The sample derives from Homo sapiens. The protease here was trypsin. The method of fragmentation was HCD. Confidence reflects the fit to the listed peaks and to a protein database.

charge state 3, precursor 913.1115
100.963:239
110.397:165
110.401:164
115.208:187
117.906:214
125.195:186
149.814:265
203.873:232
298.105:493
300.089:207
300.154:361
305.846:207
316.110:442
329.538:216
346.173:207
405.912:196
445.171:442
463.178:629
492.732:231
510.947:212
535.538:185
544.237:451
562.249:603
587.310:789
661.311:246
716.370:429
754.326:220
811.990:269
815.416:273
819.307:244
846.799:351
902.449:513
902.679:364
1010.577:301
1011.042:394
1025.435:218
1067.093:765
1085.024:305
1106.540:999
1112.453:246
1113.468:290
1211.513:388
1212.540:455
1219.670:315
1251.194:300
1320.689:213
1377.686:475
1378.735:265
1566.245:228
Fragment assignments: {"587.310": "y_6", "815.416": "y_8 +VE", "902.449": "y_9 +S", "1106.540": "y_11 +GF", "1320.689": "y_13 +TL", "1377.686": "y_14 +G", "316.110": "b_3 +[Acetyl]-SAD", "463.178": "b_4 +F", "562.249": "b_5 +V", "661.311": "b_6 +V", "298.105": "b_3-18", "445.171": "b_4-18", "544.237": "b_5-18", "300.154": "internal VEA"}
Candidate: [Acetyl]-SADFVVEAIGDDVGTLGFSVEGPSQAK (very likely)
Precursor error: -0.1 ppm
Share of listed intensity explained: 42%
Organism: Homo sapiens
Neutral mass: 2736.313 Da
Residues the ladder does not order: S1-D3, E7-V13, T15-L16, G17-F18, V20-E21, G22-K27